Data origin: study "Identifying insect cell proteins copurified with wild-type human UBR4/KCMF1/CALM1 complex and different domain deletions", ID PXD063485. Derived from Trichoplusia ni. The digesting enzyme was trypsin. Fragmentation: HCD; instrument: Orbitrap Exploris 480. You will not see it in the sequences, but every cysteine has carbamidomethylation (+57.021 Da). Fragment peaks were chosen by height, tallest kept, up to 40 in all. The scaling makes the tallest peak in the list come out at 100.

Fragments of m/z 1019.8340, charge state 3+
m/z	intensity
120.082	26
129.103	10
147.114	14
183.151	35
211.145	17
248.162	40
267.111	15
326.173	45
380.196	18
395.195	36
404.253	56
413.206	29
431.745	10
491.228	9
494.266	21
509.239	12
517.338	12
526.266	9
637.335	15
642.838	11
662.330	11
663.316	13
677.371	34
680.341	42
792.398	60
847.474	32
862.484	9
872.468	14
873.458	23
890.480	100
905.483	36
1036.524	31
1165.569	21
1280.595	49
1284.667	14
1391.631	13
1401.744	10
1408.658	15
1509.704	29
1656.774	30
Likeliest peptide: EHLEK(carb)PIPIDSVFTQDEMIDCIGVTK - highly likely
Modifications: carbamylation on K5; Elemental formula: C133H213N33O45S2; Monoisotopic mass: 3056.4835 Da; Precursor mass error: -1.1 ppm; Protein match: 60S ribosomal protein L3 (LOC113506956, A0A7E5WYP5); Neutral mass: 3056.480 Da; Stretches of unproven order: E1-H2, P6-I7, I9-V12, G23-V24
Assigned peaks:
y1: 147.114
y2: 248.162
y4: 404.253
y5: 517.338
y6: 677.371
y7: 792.398
y8: 905.483
y9: 1036.524
y10: 1165.569
y11: 1280.595
y12: 1408.658
y13: 1509.704
y14: 1656.774
b2: 267.111
b3: 380.196
b4: 509.239
b5: 680.341
b7: 890.480
b8++: 494.266
b12: 1401.744
y1-H2O: 129.103
y12-NH3: 1391.631
b4-H2O: 491.228
b5-H2O: 662.330
b5-NH3: 663.316
b7-H2O: 872.468
b7-NH3: 873.458
b11-H2O: 1284.667
b11-H2O++: 642.838
a7: 862.484
int. PI-CO: 183.151
int. PI: 211.145
int. PID: 326.173
int. PIDS: 413.206
imm(F): 120.082